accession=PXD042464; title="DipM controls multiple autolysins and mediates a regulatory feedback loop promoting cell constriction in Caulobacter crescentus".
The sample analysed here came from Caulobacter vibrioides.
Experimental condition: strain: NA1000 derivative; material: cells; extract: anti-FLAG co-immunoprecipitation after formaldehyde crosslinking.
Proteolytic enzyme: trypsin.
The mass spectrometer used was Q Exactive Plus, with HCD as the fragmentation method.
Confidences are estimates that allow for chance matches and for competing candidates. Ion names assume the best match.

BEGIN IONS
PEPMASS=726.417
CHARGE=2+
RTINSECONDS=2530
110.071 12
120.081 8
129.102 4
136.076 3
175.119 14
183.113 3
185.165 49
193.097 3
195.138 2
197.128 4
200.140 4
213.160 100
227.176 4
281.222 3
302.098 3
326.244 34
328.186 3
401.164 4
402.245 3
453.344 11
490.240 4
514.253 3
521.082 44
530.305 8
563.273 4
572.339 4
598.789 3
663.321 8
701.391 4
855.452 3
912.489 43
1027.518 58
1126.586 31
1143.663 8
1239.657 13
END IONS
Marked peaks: y1 +R 175.12; y3 +IN 402.25; y5 +GA 530.31; y9 912.49; y10 +D 1027.52; y11 +V 1126.59; y12 +L 1239.66; b2 +VL 213.16; b3 +L 326.24; a2 185.17; int(PV) 197.13; int(LL) 227.18; int(DGE) 302.10; int(LVD) 328.19; int(VDGE) 401.16
Interpretation: VLLVDGEPVGAINR
Confidence: 99%
Modified residues: none
Theoretical neutral mass: 1450.8144 Da
Cleavages seen: 7 of 13
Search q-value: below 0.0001
Source protein: Glutathione synthetase (gshB, Q9ABS9)
Residues: 212-225